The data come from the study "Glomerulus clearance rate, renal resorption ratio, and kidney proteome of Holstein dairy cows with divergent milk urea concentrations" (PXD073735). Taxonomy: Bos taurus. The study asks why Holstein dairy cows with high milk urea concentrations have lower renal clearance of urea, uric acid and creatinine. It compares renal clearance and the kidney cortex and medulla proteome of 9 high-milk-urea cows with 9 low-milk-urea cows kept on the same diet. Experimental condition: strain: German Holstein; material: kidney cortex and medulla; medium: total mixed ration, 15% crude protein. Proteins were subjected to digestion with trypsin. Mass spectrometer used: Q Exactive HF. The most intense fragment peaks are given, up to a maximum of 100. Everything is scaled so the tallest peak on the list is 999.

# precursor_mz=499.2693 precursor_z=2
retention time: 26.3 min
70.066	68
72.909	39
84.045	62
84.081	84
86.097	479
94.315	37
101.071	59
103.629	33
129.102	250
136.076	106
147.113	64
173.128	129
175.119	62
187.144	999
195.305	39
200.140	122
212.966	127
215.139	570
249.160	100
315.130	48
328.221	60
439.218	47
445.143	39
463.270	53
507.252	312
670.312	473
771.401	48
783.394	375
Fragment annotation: y1 +R 175.119; y5 507.252; y6 +Y 670.312; y7 +I 783.394; b2 +TL 215.139; b3 +I 328.221; a2 187.144; imm(L/I) 86.097; imm(Y) 136.076
Possible sequences: {"TLIYGSTSR": "50%", "TIIYGSTSR": "50%"}
I/L variants: identical fragment masses.